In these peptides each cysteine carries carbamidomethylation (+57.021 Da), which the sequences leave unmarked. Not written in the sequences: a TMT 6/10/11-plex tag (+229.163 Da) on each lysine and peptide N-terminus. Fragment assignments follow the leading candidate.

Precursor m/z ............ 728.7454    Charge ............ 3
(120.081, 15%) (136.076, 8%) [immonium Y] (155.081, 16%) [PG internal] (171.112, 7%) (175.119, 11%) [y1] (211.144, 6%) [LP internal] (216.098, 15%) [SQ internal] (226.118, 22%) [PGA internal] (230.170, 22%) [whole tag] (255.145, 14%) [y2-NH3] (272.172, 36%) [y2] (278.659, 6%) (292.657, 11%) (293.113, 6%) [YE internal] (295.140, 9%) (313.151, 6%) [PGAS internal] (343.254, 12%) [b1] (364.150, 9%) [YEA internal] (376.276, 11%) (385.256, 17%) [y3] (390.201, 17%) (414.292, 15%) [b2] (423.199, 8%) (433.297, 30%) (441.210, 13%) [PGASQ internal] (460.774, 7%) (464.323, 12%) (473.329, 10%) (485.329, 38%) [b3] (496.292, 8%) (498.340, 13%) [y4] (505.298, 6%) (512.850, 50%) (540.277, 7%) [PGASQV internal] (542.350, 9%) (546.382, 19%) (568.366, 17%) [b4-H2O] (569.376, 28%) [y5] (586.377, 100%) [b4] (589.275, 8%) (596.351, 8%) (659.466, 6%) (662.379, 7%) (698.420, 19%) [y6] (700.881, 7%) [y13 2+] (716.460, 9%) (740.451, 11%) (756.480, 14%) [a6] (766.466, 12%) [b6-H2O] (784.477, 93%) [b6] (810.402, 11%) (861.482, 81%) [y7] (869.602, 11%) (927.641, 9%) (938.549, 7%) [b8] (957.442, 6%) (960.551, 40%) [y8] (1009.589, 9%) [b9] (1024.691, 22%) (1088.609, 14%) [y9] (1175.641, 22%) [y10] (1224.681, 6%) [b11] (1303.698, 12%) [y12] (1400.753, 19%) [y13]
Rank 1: LAATPTPGASQVYEALLPR
Match probability: 0.99
Explained intensity: 70%; Bonds covered: 17 of 18; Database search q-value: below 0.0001; From protein: Xylulose kinase (XYLB, A0ABI7WP69); Position in protein: 501-519; Taxon: Felis catus; Stretches of unproven order: P5-T6

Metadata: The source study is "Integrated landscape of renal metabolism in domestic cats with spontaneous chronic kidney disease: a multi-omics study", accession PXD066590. Species sampled: Felis catus. Proteins were proteolysed with trypsin. The instrument in this experiment was Orbitrap Fusion Lumos.